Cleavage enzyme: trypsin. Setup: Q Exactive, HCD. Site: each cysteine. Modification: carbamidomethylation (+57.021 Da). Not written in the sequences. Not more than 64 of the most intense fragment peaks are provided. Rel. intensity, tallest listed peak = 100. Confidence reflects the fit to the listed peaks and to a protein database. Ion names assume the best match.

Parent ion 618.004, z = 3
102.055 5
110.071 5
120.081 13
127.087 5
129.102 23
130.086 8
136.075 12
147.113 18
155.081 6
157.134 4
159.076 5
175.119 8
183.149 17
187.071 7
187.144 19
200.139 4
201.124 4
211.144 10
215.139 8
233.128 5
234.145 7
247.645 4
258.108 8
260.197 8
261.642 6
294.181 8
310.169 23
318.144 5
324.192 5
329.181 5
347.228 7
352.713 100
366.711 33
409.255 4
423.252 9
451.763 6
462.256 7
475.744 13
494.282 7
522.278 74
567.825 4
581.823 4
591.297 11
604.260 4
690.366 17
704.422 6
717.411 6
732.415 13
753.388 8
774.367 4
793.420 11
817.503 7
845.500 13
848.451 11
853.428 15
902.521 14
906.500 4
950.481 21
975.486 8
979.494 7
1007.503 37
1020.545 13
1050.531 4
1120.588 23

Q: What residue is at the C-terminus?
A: K = lysine.

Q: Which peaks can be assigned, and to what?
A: 147.113 (y1 +K); 234.145 (y2 +S); 347.228 (y3 +L); 462.256 (y4 +D); 591.297 (y5 +E); 690.366 (y6 +V); 853.428 (y7 +Y); 950.481 (y8 +P); 475.744 (y8++); 1007.503 (y9 +G); 1120.588 (y10 +L); 522.278 (b4); 261.642 (b4++); 310.169 (b5++ +P); 732.415 (b6 +L); 366.711 (b6++); 845.500 (b7 +L); 423.252 (b7++); 902.521 (b8 +G); 451.763 (b8++); 581.823 (b10++ +PY); 753.388 (b13++ +VED); 129.102 (y1-H2O); 130.086 (y1-NH3); 120.081 (b2-NH3++); 494.282 (a4); 704.422 (a6); 817.503 (a7); 127.087 (GP-CO internal); 155.081 (GP internal); 183.149 (PL-CO internal); 201.124 (LS internal); 211.144 (PL internal); 318.144 (GPY internal); 604.260 (PYVED internal); 102.055 (Imm-E); 110.071 (Imm-H); 136.075 (Imm-Y)

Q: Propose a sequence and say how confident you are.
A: {"VREHPLLGPYVEDLSK": 0.99}
Looks chimeric with: TLNIFDRDLK, 2+, precursor 617.84. Ions: 215.139 (b2); 260.197 (y2); 329.181 (b3); 793.420 (y6); 906.500 (y7); 975.486 (b8); 1020.545 (y8)